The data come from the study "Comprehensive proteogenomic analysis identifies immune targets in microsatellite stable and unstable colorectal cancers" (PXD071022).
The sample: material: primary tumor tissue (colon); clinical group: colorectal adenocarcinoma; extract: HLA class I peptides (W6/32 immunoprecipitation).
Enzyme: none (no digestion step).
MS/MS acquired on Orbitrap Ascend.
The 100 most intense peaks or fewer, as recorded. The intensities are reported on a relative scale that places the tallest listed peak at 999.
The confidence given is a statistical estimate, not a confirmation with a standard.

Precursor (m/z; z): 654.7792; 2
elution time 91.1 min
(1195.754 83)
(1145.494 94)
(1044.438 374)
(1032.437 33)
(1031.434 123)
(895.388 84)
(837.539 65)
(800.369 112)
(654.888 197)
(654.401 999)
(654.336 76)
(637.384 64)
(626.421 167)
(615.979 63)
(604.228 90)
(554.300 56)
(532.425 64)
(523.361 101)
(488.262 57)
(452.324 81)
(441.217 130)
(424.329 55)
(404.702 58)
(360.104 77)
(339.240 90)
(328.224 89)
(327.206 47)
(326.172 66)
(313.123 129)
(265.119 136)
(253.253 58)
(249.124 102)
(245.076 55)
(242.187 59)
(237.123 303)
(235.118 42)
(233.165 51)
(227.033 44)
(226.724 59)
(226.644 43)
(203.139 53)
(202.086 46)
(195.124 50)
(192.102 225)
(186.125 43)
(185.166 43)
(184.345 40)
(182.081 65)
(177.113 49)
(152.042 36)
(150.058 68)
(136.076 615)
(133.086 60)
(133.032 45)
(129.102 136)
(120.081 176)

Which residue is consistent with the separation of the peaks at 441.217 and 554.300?
For a gap of 113.083, the match is leucine or isoleucine (L/I), with residue mass 113.084.

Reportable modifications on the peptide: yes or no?
No, there is none to report.

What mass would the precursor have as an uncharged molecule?
Neutral mass = 2 × (m/z − 1.00728) = 1307.544 Da.

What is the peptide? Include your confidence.
YTDEDMLKYM - near certain

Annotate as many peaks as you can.
150.058 y1 | 313.123 y2 | 441.217 y3 | 554.300 y4 | 800.369 y6 | 1044.438 y8 | 1145.494 y9 | 265.119 b2 | 237.123 a2 | 360.104 int(DED) | 136.076 immonium Y